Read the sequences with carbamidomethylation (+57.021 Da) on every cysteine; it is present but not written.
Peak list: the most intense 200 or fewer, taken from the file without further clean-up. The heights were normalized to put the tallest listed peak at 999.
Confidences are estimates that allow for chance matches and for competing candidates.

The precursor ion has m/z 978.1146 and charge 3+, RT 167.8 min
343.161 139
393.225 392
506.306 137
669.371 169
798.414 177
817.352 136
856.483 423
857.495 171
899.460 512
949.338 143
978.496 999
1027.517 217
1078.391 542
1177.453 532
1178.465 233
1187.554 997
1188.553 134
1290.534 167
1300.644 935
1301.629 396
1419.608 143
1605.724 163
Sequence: DLCRDECEVLENVLCQTEYIFAR, probability 0.99
Modifications: only the fixed ones
Formula: C123H194N34O43S3
Monoisotopic mass: 2931.3201 Da
Mass error: +0.6 ppm
Intensity explained: 71%
Cleavages seen: 13 of 22
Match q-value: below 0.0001
Source protein: Inactive tyrosine-protein kinase transmembrane receptor ROR1 (Ror1, Q9Z139)
Taxon: Mus musculus
Neutral mass: 2931.322 Da
Peak assignments:
ion	m/z
y3 +FAR	393.225
y4 +I	506.306
y5 +Y	669.371
y6 +E	798.414
y7 +T	899.460
y8 +Q	1027.517
y9 +C	1187.554
y10 +L	1300.644
b7	949.338
b8 +E	1078.391
b9 +V	1177.453
b10 +L	1290.534
b11 +E	1419.608
ENV internal	343.161
b9 iso1	1178.465
y9 iso1	1188.553

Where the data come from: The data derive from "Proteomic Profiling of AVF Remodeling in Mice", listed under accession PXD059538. Taxonomy: Mus musculus. Saline-perfused IVC tissue flash-frozen, lysed in RIPA buffer, homogenized on ice, enzymatically digested; LC-MS/MS on Q Exactive HF. Recorded for this sample: material: inferior vena cava tissue; time: postoperative day 7. The protease used was trypsin. MS instrument: Q Exactive HF.